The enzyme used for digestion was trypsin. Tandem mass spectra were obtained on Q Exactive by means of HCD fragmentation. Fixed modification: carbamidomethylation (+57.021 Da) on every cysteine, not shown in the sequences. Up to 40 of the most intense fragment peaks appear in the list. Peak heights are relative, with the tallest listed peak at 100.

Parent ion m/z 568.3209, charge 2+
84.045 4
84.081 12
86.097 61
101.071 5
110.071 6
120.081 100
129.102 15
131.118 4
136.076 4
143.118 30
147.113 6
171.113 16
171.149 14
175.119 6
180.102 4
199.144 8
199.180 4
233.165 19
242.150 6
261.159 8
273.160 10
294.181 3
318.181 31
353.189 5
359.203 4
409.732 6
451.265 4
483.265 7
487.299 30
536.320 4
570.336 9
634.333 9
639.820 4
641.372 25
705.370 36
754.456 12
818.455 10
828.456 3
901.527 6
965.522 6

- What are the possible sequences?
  {"GLFIAM(+15.99)PSRK": "high, 99%"}

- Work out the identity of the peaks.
  84.081 -> Imm-K-NH3, 86.097 -> Imm-L/I, 120.081 -> Imm-F, 129.102 -> y1-H2O, 143.118 -> a2, 147.113 -> y1, 171.113 -> b2, 233.165 -> int LF-CO, 261.159 -> int LF, 318.181 -> b3, 353.189 -> y6 2+, 409.732 -> y7 2+, 451.265 -> y8-CH4SO 2+, 483.265 -> y8 2+, 487.299 -> y4, 536.320 -> p-CH4SO 2+, 570.336 -> y5-CH4SO, 634.333 -> y5, 641.372 -> y6-CH4SO, 705.370 -> y6, 754.456 -> y7-CH4SO, 818.455 -> y7, 901.527 -> y8-CH4SO, 965.522 -> y8